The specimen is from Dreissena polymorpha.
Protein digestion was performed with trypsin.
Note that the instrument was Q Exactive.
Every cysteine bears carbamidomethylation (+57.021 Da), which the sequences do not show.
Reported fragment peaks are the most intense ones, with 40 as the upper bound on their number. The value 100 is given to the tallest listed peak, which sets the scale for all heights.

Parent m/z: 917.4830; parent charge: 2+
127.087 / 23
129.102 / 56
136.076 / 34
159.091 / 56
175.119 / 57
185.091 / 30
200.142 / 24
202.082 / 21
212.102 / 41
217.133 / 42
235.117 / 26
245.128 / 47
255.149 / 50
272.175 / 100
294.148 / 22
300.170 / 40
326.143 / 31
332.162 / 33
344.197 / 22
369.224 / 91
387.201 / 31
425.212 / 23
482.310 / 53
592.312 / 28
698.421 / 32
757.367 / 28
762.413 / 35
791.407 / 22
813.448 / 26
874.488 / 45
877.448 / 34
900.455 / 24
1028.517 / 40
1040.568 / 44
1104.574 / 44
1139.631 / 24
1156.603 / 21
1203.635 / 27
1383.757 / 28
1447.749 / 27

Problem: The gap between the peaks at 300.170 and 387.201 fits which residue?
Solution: A difference of 87.031 is observed; it matches serine (S), residue mass 87.032.

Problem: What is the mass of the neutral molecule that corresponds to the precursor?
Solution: 1832.951 Da, the result of (m/z minus 1.00728) times 2.

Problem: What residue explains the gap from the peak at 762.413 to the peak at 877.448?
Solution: The gap equals 115.035 and corresponds to aspartate (D), which has a residue mass of 115.027.

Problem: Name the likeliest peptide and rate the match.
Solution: WLSPFVNIDGLGLQM(ox)K
Probability: 0.99

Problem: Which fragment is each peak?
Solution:
272.175: a(2)+
129.102: y(1)-H2O+
159.091: imm. W
1104.574: y(10)+
1040.568: y(10)-CH4SO+
300.170: b(2)+
762.413: y(7)+
877.448: y(8)+
332.162: int SPF
698.421: y(7)-CH4SO+
387.201: b(3)+
1383.757: y(13)-CH4SO+
592.312: y(5)+
1203.635: y(11)+
1447.749: y(13)+
813.448: y(8)-CH4SO+
294.148: y(2)+
344.197: int PFV

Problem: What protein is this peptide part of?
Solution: Secreted protein (DPMN_060405, A0A9D4C560), residues 287 to 302.